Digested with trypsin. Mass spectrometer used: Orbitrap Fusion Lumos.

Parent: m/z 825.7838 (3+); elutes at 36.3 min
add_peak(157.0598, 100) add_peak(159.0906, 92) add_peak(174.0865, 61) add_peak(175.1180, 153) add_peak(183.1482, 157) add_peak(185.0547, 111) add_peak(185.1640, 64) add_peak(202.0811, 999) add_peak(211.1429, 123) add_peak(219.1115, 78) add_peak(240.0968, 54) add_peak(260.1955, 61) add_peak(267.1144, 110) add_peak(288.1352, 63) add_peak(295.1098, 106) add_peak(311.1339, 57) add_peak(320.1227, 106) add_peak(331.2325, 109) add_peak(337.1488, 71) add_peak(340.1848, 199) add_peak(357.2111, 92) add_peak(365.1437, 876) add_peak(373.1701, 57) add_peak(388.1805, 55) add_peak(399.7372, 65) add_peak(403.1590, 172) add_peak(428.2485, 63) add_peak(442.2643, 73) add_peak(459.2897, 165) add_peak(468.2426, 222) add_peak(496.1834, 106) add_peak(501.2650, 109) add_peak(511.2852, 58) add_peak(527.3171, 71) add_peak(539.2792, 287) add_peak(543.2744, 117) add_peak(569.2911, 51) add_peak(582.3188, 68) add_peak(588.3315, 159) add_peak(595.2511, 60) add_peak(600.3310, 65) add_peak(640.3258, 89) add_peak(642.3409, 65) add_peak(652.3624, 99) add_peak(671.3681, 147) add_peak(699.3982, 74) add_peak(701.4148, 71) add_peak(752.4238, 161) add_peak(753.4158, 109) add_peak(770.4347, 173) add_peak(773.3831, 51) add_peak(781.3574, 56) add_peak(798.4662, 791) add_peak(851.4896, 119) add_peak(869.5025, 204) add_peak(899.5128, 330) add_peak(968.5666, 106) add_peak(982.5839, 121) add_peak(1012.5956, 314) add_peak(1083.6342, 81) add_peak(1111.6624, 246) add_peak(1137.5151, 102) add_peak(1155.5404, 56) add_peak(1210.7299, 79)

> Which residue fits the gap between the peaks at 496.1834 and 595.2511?
The gap comes to 99.0677. The residue that fits is valine (V), residue mass 99.0684.

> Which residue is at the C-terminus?
It is lysine (K).

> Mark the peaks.
202.08 is b2, 365.14 is b3, 798.47 is y7, 899.51 is y8, 1012.60 is y9, 539.28 is internal-PLEQA, 1111.66 is y10, 468.24 is internal-PLEQ, 340.18 is internal-PLE, 459.29 is y4, 588.33 is y5, 183.15 is internal-PL-28, 211.14 is internal-PL, 185.05 is b2-17, 267.11 is internal-YM-28, 331.23 is y3, 501.27 is internal-KEDK, 496.18 is b4, 295.11 is internal-YM, 1137.52 is b10, 652.36 is internal-PLEQAI, 1210.73 is y11, 442.26 is y4-17, 701.41 is y6, 337.15 is a3, 399.74 is y7^2, 288.14 is internal-MVG, 428.25 is internal-GLKE, 174.09 is a2, 260.20 is y2, 595.25 is b5, 373.17 is internal-KED

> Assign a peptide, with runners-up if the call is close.
SNYMVGLKEDKVVLTPLEQAIK [near certain]